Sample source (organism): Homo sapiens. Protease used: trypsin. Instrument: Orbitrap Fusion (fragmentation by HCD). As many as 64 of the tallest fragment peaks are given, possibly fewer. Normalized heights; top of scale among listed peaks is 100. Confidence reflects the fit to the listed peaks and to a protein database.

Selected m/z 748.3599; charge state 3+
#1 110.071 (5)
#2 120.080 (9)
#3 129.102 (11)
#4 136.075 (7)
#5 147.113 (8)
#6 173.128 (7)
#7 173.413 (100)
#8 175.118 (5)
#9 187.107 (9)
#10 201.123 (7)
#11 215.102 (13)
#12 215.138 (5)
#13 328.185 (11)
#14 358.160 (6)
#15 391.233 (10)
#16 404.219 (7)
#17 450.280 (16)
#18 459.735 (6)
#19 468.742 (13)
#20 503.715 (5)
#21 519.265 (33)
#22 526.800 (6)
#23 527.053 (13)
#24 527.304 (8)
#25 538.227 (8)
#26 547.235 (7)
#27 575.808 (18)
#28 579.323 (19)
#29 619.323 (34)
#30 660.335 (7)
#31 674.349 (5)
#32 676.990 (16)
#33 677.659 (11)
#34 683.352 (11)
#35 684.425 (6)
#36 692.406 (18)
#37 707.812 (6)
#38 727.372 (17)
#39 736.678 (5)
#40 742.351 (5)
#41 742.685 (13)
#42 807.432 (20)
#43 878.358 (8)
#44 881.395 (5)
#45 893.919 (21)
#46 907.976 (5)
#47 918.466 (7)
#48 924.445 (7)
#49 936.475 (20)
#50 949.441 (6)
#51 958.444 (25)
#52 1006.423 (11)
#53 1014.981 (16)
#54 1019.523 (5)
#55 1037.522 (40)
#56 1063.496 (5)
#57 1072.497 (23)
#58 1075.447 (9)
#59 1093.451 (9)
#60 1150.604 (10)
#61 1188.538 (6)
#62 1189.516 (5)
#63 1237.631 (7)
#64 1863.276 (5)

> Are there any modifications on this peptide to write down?
Yes, the following: trioxidation on C7.

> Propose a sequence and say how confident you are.
VDLENRC[+47.9847]QSLTEDLEFRK
Confidence in the match: high, 90%

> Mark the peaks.
120.080 (imm. F); 129.102 (y1-H2O); 147.113 (y1); 173.128 (internal-SL-CO); 187.107 (a2); 201.123 (internal-SL); 215.102 (b2); 215.138 (internal-LT); 328.185 (b3); 358.160 (internal-DLE); 404.219 (y6 2+); 450.280 (y3); 459.735 (y7-H2O 2+); 468.742 (y7 2+); 503.715 (b8 2+); 519.265 (y8 2+); 538.227 (b9-H2O 2+); 547.235 (b9 2+); 575.808 (y9 2+); 579.323 (y4); 619.323 (y10 2+); 674.349 (y11-H2O 2+); 676.990 (y16 3+); 683.352 (y11 2+); 692.406 (y5); 727.372 (b6); 742.351 (prec-H2O 3+); 742.685 (prec-NH3 3+); 807.432 (y6); 878.358 (b7); 893.919 (y14 2+); 918.466 (y7-H2O); 936.475 (y7); 949.441 (y15-H2O 2+); 958.444 (y15 2+); 1006.423 (b8); 1014.981 (y16 2+); 1037.522 (y8); 1063.496 (y17-H2O 2+); 1072.497 (y17 2+); 1075.447 (b9-H2O); 1093.451 (b9); 1150.604 (y9); 1188.538 (b10-H2O); 1189.516 (b10-NH3); 1237.631 (y10)